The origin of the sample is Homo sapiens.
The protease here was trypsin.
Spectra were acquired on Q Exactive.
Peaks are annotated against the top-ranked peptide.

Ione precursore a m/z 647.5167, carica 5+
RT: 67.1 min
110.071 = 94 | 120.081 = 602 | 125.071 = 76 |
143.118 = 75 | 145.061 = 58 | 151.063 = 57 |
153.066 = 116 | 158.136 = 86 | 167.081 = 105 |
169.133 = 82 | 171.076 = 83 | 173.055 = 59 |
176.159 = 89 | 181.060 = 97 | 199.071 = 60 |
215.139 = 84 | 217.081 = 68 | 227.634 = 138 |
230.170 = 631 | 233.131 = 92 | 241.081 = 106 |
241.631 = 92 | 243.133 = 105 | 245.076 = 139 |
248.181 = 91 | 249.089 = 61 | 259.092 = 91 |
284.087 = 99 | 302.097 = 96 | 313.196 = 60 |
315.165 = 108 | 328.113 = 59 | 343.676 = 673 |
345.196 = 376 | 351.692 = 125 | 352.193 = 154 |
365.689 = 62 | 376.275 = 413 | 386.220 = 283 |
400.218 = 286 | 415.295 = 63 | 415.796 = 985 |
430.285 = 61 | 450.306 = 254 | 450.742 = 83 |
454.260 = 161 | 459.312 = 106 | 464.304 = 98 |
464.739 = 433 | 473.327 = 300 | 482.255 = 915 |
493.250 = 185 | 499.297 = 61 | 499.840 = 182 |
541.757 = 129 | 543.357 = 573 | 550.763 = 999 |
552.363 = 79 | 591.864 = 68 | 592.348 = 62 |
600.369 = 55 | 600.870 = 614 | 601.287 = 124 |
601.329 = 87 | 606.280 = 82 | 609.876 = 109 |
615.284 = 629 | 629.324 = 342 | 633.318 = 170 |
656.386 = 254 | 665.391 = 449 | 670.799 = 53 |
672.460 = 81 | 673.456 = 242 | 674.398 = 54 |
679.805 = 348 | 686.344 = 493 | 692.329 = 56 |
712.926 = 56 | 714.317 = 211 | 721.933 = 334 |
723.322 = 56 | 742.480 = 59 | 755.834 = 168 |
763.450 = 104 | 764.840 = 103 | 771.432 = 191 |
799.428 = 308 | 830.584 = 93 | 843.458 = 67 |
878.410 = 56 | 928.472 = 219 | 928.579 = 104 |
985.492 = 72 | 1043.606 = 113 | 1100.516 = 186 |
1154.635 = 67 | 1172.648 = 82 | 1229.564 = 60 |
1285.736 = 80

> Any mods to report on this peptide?
Yes. To be listed: a TMT 6/10/11-plex tag on the N-terminus, oxidation on M13, phosphorylation on S19, a TMT 6/10/11-plex tag on K21 and a TMT 6/10/11-plex tag on K22.

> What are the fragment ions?
110.071 = H immonium, 120.081 = F immonium, 145.061 = int. GD-28, 173.055 = int. GD, 199.071 = int. ES-18, 215.139 = int. LE-28, 217.081 = int. ES, 230.170 = whole tag, 241.081 = int. EE-18, 241.631 = b2^2, 243.133 = int. LE, 245.076 = int. DE, 249.089 = int. TM(+15.99), 259.092 = int. EE, 284.087 = int. EGD-18, 302.097 = int. EGD, 315.165 = b3^2, 343.676 = b4^2, 345.196 = b1, 376.275 = y1, 400.218 = b5^2, 415.796 = y3^2, 450.306 = y4-98^2, 454.260 = a2, 464.739 = b6^2, 482.255 = b2, 493.250 = b7^2, 499.297 = y4^2, 499.840 = y5-98^2, 541.757 = b8-18^2, 543.357 = y6-98^2, 550.763 = b8^2, 592.348 = y6^2, 600.870 = y7-98^2, 601.329 = a3, 606.280 = b9-18^2, 615.284 = b9^2, 629.324 = b3, 665.391 = y8-98^2, 670.799 = b10-18^2, 679.805 = b10^2, 686.344 = b4, 714.317 = b11-18^2, 721.933 = y9-98^2, 723.322 = b11^2, 764.840 = b12-18^2, 771.432 = a5, 799.428 = b5, 830.584 = y3, 928.472 = b6, 985.492 = b7, 1100.516 = b8, 1229.564 = b9

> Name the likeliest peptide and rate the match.
(+229.16)-DHFGLEGDEESTM(+15.99)LEDSVS(+79.97)PK(+229.16)K(+229.16) (confidence 0.99)

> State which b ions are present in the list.
b1, b2, b3, b4, b5, b6, b7, b8, b9, b10 and b11.

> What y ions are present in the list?
y1, y3, y4 and y6.